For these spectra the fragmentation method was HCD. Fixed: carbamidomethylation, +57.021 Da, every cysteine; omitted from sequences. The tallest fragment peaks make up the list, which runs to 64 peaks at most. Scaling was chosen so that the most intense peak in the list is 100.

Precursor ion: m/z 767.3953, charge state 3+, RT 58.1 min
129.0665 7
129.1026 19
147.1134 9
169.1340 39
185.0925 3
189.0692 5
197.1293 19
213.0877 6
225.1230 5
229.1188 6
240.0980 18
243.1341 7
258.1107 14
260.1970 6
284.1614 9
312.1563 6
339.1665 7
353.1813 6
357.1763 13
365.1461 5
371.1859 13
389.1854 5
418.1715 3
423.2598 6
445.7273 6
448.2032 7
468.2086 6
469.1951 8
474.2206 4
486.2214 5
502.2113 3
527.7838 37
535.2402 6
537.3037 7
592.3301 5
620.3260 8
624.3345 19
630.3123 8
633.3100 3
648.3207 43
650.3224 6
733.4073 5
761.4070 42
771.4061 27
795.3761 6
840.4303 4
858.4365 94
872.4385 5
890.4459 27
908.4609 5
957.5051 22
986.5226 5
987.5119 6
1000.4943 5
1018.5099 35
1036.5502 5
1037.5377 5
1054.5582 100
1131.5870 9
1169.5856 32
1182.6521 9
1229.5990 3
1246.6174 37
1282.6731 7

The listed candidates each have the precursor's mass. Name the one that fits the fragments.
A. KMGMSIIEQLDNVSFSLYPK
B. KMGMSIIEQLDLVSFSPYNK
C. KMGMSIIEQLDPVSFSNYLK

KMGMSIIEQLDPVSFSNYLK, labeled C.

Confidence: near certain, 99%
Ions assigned: 129.1026: y(1)-H2O+, 147.1134: y(1)+, 169.1340: int PV-CO, 185.0925: int DP-CO, 189.0692: int MG, 197.1293: int PV, 213.0877: int DP, 225.1230: int IE-H2O, 229.1188: int LD, 240.0980: int EQ-H2O, 243.1341: int IE, 258.1107: int EQ, 260.1970: y(2)+, 284.1614: int PVS, 312.1563: int DPV, 357.1763: int QLD, 365.1461: int SNY, 389.1854: int GMSI, 423.2598: y(3)+, 445.7273: b(8)++, 448.2032: b(4)+, 486.2214: int EQLD, 527.7838: y(9)++, 535.2402: b(5)+, 537.3037: y(4)+, 620.3260: a(6)+, 624.3345: y(5)+, 630.3123: b(6)-H2O+, 648.3207: b(6)+, 733.4073: a(7)+, 761.4070: b(7)+, 771.4061: y(6)+, 840.4303: y(7)-H2O+, 858.4365: y(7)+, 872.4385: b(8)-H2O+, 890.4459: b(8)+, 957.5051: y(8)+, 1000.4943: b(9)-H2O+, 1018.5099: b(9)+, 1036.5502: y(9)-H2O+, 1037.5377: y(9)-NH3+, 1054.5582: y(9)+, 1131.5870: b(10)+, 1169.5856: y(10)+, 1229.5990: b(11)-NH3+, 1246.6174: b(11)+, 1282.6731: y(11)+